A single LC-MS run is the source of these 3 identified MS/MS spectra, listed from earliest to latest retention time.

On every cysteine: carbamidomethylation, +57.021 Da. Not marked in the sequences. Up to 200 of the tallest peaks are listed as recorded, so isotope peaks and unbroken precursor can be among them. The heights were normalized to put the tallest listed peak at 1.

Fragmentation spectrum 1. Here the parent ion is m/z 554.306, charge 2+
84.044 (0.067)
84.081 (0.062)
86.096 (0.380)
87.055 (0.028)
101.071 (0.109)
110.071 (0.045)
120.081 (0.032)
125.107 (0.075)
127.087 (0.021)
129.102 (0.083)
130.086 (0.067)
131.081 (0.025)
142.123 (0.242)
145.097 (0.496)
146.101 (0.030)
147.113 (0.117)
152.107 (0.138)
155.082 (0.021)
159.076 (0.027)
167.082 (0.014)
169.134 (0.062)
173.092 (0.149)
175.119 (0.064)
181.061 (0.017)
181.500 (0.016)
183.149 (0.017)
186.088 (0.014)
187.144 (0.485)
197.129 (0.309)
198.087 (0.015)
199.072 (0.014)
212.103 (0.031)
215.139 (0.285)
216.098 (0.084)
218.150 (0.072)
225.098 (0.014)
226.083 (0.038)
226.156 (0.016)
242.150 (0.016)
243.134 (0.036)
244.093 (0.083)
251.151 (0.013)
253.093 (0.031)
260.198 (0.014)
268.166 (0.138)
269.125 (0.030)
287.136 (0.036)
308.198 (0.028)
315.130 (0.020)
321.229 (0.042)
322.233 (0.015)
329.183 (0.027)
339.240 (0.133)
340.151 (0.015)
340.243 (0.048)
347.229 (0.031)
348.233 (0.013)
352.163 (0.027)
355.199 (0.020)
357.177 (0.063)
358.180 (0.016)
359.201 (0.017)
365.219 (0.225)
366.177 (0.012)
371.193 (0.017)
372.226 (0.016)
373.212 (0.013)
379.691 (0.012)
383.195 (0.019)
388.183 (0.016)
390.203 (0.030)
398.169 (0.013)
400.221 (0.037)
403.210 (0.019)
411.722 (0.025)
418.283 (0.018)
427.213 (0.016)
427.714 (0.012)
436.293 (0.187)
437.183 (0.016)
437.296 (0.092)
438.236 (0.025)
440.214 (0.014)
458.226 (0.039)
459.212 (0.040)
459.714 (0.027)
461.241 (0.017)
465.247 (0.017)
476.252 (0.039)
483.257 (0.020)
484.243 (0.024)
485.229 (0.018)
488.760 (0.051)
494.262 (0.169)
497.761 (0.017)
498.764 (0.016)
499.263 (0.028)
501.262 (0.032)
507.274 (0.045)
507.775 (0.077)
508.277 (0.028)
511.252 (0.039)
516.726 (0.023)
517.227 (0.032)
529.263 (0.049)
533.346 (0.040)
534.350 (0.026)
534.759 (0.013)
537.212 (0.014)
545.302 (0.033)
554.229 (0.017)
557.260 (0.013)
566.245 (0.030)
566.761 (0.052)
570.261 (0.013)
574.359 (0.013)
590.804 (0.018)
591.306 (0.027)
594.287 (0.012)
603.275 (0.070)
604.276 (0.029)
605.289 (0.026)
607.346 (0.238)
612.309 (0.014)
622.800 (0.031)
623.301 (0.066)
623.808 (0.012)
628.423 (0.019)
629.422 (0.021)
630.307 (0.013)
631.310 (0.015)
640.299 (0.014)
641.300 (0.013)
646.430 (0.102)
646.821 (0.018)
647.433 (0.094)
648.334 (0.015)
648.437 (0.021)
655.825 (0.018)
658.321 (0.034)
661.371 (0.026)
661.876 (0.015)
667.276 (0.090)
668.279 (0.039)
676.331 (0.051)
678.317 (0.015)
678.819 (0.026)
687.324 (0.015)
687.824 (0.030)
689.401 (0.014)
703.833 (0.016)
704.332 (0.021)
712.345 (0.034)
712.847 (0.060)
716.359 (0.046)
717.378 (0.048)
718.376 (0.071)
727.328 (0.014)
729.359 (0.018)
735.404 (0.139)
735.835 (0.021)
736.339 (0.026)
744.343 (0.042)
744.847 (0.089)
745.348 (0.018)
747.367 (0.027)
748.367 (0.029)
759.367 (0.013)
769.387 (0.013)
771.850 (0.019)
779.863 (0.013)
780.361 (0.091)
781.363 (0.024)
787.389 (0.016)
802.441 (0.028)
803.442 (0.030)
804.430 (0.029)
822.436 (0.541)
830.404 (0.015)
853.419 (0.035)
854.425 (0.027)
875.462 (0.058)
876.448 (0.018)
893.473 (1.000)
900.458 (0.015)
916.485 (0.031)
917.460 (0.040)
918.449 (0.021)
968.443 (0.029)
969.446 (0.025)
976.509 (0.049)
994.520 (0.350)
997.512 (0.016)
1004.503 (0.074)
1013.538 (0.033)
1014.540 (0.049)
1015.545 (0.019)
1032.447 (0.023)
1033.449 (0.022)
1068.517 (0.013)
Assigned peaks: 147.113 (y1) | 218.150 (y2) | 365.219 (y3) | 494.262 (y4) | 607.346 (y5) | 735.404 (y6) | 822.436 (y7) | 411.722 (y7 2+) | 893.473 (y8) | 994.520 (y9) | 497.761 (y9 2+) | 215.139 (b2) | 373.212 (b4) | 501.262 (b5) | 129.102 (y1-H2O) | 130.086 (y1-NH3) | 476.252 (y4-H2O) | 718.376 (y6-NH3) | 359.201 (y6-H2O 2+) | 804.430 (y7-H2O) | 403.210 (y7-NH3 2+) | 875.462 (y8-H2O) | 876.448 (y8-NH3) | 438.236 (y8-H2O 2+) | 976.509 (y9-H2O) | 488.760 (y9-H2O 2+) | 197.129 (b2-H2O) | 268.166 (b3-H2O) | 355.199 (b4-H2O) | 483.257 (b5-H2O) | 484.243 (b5-NH3) | 187.144 (a2) | 545.302 (precursor-H2O 2+) | 131.081 (internal AS-CO) | 159.076 (internal AS) | 198.087 (internal SQ-H2O) | 216.098 (internal SQ) | 242.150 (internal QL) | 243.134 (internal LE) | 329.183 (internal SQL) | 371.193 (internal QLE) | 388.183 (internal TASQ) | 390.203 (internal LEF) | 400.221 (internal ASQL) | 458.226 (internal SQLE) | 461.241 (internal LEFA) | 84.044 (immonium E-H2O) | 84.081 (immonium K-NH3) | 86.096 (immonium L/I) | 101.071 (immonium Q) | 120.081 (immonium F)
Likeliest peptide: LTASQLEFAK - 99%
Mods: none | Share of listed intensity explained: 51% | Backbone bonds with an ion: 9 of 9
Likely interfering peptide: TANELVDHLTEM[Oxidation]DR, charge 3, m/z 553.93; its peaks: 173.092 (b2) | 175.119 (y1) | 287.136 (b3) | 437.183 (y3) | 529.263 (b5) | 667.276 (y5) | 780.361 (y6) | 1032.447 (y8)

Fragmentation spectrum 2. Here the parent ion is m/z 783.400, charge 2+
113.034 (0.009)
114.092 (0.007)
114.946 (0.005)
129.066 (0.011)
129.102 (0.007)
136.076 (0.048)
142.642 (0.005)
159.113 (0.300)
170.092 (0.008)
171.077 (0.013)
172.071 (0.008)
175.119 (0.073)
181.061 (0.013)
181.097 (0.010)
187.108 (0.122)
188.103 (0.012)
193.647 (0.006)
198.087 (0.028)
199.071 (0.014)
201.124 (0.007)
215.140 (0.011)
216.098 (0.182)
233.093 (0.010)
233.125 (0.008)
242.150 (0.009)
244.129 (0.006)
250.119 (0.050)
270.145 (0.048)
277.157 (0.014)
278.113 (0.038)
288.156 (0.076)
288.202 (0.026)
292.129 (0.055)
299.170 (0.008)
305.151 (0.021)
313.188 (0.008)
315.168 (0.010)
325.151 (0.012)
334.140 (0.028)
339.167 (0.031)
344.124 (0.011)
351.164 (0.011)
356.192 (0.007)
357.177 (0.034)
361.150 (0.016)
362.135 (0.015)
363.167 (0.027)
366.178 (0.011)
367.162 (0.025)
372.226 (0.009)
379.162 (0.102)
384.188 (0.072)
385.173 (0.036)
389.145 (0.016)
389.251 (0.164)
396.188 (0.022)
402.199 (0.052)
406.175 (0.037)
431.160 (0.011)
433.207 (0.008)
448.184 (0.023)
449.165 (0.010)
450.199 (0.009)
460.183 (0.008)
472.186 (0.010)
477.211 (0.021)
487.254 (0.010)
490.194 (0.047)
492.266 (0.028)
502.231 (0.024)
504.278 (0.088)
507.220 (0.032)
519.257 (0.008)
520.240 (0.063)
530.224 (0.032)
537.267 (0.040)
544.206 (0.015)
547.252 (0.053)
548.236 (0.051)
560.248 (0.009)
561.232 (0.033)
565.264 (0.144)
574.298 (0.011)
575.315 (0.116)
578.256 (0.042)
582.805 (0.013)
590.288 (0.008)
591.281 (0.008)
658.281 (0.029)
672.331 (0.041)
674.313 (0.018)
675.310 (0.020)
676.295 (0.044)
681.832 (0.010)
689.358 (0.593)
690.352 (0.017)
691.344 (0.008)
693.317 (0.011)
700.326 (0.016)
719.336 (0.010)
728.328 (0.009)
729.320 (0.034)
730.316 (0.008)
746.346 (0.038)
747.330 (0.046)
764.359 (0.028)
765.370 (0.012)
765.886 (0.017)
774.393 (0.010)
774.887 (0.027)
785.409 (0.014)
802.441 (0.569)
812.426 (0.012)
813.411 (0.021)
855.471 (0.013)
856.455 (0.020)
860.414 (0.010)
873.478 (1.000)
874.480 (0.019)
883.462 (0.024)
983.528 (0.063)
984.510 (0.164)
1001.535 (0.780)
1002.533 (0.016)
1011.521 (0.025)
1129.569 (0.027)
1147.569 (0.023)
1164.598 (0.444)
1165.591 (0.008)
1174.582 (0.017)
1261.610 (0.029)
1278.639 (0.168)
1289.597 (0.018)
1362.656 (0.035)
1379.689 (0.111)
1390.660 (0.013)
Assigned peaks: 175.119 (y1) | 288.202 (y2) | 389.251 (y3) | 504.278 (y4) | 575.315 (y5) | 689.358 (y6) | 802.441 (y7) | 873.478 (y8) | 1001.535 (y9) | 1164.598 (y10) | 582.805 (y10 2+) | 1278.639 (y11) | 1379.689 (y12) | 690.352 (y12 2+) | 187.108 (b2) | 288.156 (b3) | 402.199 (b4) | 565.264 (b5) | 693.317 (b6) | 764.359 (b7) | 372.226 (y3-NH3) | 487.254 (y4-NH3) | 672.331 (y6-NH3) | 785.409 (y7-NH3) | 855.471 (y8-H2O) | 856.455 (y8-NH3) | 983.528 (y9-H2O) | 984.510 (y9-NH3) | 492.266 (y9-H2O 2+) | 1147.569 (y10-NH3) | 1261.610 (y11-NH3) | 1362.656 (y12-NH3) | 681.832 (y12-NH3 2+) | 270.145 (b3-H2O) | 384.188 (b4-H2O) | 385.173 (b4-NH3) | 547.252 (b5-H2O) | 548.236 (b5-NH3) | 675.310 (b6-H2O) | 676.295 (b6-NH3) | 746.346 (b7-H2O) | 747.330 (b7-NH3) | 860.414 (b8-NH3) | 159.113 (a2) | 537.267 (a5) | 774.393 (precursor-H2O 2+) | 774.887 (precursor-NH3 2+) | 188.103 (internal TN-CO) | 198.087 (internal TN-H2O) | 201.124 (internal VT) | 215.140 (internal TL) | 216.098 (internal TN) | 250.119 (internal NY-CO) | 278.113 (internal NY) | 292.129 (internal YQ) | 299.170 (internal AIN) | 313.188 (internal QAI) | 315.168 (internal VTN) | 361.150 (internal TNY-H2O) | 363.167 (internal YQA) | 379.162 (internal TNY) | 406.175 (internal NYQ) | 477.211 (internal NYQA) | 507.220 (internal TNYQ) | 136.076 (immonium Y) | 874.480 (y8 isotope) | 1002.533 (y9 isotope) | 1165.591 (y10 isotope)
Likeliest peptide: SVTNYQAINADTLR - 99%
Mods: none | Share of listed intensity explained: 86% | Backbone bonds with an ion: 12 of 13 | Organism: Pisum sativum

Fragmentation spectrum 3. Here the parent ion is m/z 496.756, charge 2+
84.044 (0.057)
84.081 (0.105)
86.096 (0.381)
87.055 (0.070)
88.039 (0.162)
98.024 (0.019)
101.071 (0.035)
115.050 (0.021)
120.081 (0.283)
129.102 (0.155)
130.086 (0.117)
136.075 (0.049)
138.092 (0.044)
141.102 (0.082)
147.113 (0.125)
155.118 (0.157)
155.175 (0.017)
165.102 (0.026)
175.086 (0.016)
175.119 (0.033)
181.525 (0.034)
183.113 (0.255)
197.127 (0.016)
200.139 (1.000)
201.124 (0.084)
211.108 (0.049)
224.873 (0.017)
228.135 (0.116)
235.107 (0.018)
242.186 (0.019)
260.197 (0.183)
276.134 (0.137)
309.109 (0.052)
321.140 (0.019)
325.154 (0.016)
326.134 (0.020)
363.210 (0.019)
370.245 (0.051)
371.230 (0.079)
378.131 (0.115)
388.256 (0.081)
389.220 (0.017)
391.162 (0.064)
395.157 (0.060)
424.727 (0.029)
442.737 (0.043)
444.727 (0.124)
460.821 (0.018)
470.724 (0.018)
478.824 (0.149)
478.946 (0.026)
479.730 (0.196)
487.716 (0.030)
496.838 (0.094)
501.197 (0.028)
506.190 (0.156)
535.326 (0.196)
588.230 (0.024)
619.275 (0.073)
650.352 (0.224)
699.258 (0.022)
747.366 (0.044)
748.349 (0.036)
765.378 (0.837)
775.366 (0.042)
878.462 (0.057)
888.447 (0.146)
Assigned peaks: 147.113 (y1) | 260.197 (y2) | 388.256 (y3) | 535.326 (y4) | 650.352 (y5) | 765.378 (y6) | 878.462 (y7) | 228.135 (b2) | 129.102 (y1-H2O) | 130.086 (y1-NH3) | 242.186 (y2-H2O) | 370.245 (y3-H2O) | 371.230 (y3-NH3) | 747.366 (y6-H2O) | 748.349 (y6-NH3) | 211.108 (b2-NH3) | 325.154 (b3-H2O) | 326.134 (b3-NH3) | 588.230 (b5-NH3) | 87.055 (a1) | 200.139 (a2) | 276.134 (internal FQ) | 378.131 (internal DDF) | 389.220 (internal FQL) | 391.162 (internal DFQ) | 506.190 (internal DDFQ) | 84.044 (immonium Q-NH3) | 84.081 (immonium K-NH3) | 86.096 (immonium L/I) | 88.039 (immonium D) | 101.071 (immonium Q) | 120.081 (immonium F)
Likeliest peptide: NLDDFQLK - 99%
Mods: none | Share of listed intensity explained: 71% | Backbone bonds with an ion: 7 of 7 | Organism: Pisum sativum

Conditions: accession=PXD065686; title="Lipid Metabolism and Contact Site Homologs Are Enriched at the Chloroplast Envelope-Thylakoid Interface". Organism of origin: Lathyrus oleraceus. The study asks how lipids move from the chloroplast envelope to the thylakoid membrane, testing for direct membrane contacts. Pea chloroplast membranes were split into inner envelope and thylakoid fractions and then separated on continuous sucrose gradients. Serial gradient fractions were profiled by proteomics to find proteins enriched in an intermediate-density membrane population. Pea chloroplasts were lysed, and membranes were separated on discontinuous then continuous sucrose gradients. Fractions were TCA-precipitated, gel-loaded and digested in-gel with trypsin. Peptides were run by nano-LC-MS/MS on a CSH C18 column with an Orbitrap Eclipse and searched with Mascot. Sample conditions: material: chloroplast membrane fraction; extract: sucrose gradient membrane fraction, in-gel tryptic digest. enzyme=trypsin. These spectra were measured on Orbitrap Eclipse.